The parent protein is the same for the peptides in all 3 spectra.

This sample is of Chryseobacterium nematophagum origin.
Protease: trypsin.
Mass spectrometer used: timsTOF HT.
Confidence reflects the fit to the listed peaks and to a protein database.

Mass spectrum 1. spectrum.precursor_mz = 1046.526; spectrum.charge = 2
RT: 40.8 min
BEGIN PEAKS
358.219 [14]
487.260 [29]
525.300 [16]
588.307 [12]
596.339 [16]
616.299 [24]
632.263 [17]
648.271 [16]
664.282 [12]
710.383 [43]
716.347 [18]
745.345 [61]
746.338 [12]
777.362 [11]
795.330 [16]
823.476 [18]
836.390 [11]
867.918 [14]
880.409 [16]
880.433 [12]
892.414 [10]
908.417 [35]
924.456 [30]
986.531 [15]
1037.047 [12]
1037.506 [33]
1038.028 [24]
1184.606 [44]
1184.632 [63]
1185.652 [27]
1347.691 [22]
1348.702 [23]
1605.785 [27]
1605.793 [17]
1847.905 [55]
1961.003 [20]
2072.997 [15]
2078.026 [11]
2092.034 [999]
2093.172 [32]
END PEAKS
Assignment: MLLEEEYPTYLNASYKK
ID confidence: 0.99
Fragment assignments: 525.300 y4, 596.339 y5, 710.383 y6, 823.476 y7, 986.531 y8, 1184.632 y10, 1347.691 y11, 1605.785 y13, 867.918 y14²⁺, 1847.905 y15, 924.456 y15²⁺, 1961.003 y16, 358.219 b3, 487.260 b4, 616.299 b5, 745.345 b6, 908.417 b7, 588.307 a5, 880.409 a7, 1037.506 p-H2O²⁺, 2092.034 p, 1348.702 y11 13C

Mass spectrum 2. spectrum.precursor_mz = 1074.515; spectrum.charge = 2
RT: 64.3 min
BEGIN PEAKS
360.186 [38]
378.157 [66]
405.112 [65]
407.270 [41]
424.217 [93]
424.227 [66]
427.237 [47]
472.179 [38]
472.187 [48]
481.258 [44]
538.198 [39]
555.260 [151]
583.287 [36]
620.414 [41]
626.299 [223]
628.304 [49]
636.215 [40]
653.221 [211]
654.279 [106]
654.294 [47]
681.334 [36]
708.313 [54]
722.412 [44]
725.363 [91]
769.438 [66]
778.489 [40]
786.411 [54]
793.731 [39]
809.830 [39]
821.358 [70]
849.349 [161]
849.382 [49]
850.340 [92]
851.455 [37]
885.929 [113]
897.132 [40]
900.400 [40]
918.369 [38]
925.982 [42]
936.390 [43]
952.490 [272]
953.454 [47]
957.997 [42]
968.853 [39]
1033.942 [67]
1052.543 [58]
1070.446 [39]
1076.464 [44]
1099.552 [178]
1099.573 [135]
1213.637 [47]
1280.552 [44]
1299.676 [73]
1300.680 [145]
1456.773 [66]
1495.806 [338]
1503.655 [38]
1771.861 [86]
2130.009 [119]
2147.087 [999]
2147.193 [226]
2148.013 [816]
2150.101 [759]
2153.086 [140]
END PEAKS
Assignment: TFEC[Carbamidomethyl]DPVSIFGGIVAMNYK
ID confidence: 0.99
Fragment assignments: 424.217 y3, 555.260 y4, 626.299 y5, 725.363 y6, 952.490 y9, 1099.552 y10, 1299.676 y12, 1495.806 y14, 885.929 y16²⁺, 538.198 b4, 653.221 b5, 849.349 b7, 936.390 b8, 918.369 b8-H2O, 2148.013 p, 472.187 int. C[Carbamidomethyl]DPV

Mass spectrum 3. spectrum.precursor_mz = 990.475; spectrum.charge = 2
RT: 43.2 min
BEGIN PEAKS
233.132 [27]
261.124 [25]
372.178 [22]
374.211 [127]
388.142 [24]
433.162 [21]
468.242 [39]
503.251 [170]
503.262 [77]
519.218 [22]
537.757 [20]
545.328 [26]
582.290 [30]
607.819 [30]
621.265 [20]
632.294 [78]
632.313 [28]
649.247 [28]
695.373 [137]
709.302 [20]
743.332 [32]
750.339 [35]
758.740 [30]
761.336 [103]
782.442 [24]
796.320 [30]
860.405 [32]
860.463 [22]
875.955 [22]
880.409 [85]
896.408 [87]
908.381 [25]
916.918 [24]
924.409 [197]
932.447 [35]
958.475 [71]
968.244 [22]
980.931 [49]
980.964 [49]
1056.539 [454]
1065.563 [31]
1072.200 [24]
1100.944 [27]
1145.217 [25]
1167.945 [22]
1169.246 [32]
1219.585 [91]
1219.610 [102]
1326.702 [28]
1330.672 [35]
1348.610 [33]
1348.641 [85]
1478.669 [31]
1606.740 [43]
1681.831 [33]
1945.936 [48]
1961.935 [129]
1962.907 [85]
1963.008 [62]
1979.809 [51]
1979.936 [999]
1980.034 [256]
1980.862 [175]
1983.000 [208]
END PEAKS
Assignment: M[Oxidation]LLEEEYPTYLNASYK
ID confidence: 0.99
Fragment assignments: 468.242 y4, 582.290 y5, 695.373 y6, 1056.539 y9, 1219.610 y10, 1348.641 y11, 1606.740 y13, 860.405 y14²⁺, 261.124 b2, 374.211 b3, 503.251 b4, 632.294 b5, 761.336 b6, 924.409 b7, 743.332 b6-H2O, 233.132 a2, 896.408 a7, 958.475 p-CH4SO²⁺, 1979.936 p, 372.178 int. LEE

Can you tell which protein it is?
Bifunctional purine biosynthesis protein PurH (purH, A0A3M7LAK7).

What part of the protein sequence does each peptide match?
MLLEEEYPTYLNASYK (189-204), MLLEEEYPTYLNASYKK (189-205), TFECDPVSIFGGIVAMNYK (290-308).

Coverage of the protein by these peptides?
They cover 7% of the protein, 36 of its 505 residues.